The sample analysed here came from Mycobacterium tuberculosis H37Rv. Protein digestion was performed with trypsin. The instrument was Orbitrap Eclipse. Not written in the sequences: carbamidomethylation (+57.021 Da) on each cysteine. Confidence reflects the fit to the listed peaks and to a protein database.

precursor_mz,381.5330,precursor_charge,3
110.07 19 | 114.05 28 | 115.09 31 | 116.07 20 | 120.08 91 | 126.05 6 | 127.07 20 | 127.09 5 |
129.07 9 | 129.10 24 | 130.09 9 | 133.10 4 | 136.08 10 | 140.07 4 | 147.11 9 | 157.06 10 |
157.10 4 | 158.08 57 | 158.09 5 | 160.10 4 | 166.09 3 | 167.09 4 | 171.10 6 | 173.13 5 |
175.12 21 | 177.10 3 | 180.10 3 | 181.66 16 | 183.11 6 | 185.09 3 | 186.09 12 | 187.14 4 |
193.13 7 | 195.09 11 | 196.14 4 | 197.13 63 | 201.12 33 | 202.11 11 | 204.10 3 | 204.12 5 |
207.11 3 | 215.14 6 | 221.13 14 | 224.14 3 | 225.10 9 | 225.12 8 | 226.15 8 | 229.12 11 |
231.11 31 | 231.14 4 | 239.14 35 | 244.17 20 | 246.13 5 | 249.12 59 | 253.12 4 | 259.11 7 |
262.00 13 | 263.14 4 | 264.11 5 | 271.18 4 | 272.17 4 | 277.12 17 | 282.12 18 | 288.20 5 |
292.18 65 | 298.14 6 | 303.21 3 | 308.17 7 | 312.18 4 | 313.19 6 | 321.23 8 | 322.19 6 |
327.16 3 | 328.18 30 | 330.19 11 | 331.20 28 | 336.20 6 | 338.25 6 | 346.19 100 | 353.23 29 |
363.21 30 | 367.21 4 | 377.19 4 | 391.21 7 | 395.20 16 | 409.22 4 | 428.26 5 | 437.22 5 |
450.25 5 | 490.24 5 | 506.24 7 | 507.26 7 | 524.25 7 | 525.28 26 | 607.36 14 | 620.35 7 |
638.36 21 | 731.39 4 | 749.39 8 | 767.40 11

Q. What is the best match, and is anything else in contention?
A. VEFEIGHSPK - almost certain

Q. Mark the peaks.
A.
110.07,imm. H
120.08,imm. F
129.10,y1-H2O
130.09,y1-NH3
147.11,y1
157.10,y3-H2O^2
201.12,a2
226.15,y2-H2O
229.12,b2
244.17,y2
263.14,y5^2
264.11,internal GHS-H2O
282.12,internal GHS
308.17,internal IGH
313.19,y3-H2O
331.20,y3
395.20,internal IGHS
437.22,internal EIGH
450.25,y4-H2O
507.26,y5-H2O
525.28,y5
620.35,y6-H2O
638.36,y6
749.39,y7-H2O
767.40,y7

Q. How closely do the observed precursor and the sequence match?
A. A theoretical m/z of 381.5329 puts the error at +0.3 ppm.